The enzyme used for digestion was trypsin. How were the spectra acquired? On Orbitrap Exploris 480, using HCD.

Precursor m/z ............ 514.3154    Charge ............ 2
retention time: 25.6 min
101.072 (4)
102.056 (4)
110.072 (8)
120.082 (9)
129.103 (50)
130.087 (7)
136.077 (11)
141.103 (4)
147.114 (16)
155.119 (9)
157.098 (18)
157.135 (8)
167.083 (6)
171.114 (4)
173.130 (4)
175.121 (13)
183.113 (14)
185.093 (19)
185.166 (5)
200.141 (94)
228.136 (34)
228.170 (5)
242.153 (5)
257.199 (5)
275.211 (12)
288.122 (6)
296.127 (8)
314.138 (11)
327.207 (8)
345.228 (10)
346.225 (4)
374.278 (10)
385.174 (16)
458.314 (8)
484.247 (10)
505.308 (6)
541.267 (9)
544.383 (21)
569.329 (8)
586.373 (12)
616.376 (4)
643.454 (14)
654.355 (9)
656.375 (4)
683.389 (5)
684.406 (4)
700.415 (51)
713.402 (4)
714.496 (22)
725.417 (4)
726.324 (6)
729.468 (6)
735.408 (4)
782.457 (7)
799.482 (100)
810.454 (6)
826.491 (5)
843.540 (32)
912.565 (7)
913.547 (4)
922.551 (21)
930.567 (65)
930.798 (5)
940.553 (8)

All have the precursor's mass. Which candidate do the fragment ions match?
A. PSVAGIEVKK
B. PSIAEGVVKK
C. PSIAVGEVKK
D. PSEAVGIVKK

Which one? D, PSEAVGIVKK.

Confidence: very strong
Fragment matches: 147.114 [y1 +K], 275.211 [y2 +K], 374.278 [y3 +V], 544.383 [y5 +GI], 643.454 [y6 +V], 714.496 [y7 +A], 843.540 [y8 +E], 930.567 [y9 +S], 185.093 [b2 +PS], 314.138 [b3 +E], 385.174 [b4 +A], 484.247 [b5 +V], 541.267 [b6 +G], 654.355 [b7 +I], 129.103 [y1-H2O], 130.087 [y1-NH3], 257.199 [y2-H2O], 826.491 [y8-NH3], 912.565 [y9-H2O], 913.547 [y9-NH3], 167.083 [b2-H2O], 296.127 [b3-H2O], 735.408 [b8-H2O], 157.098 [a2], 505.308 [prec-H2O++], 228.136 [int(AVG)], 288.122 [int(SEA)], 102.056 [E immonium]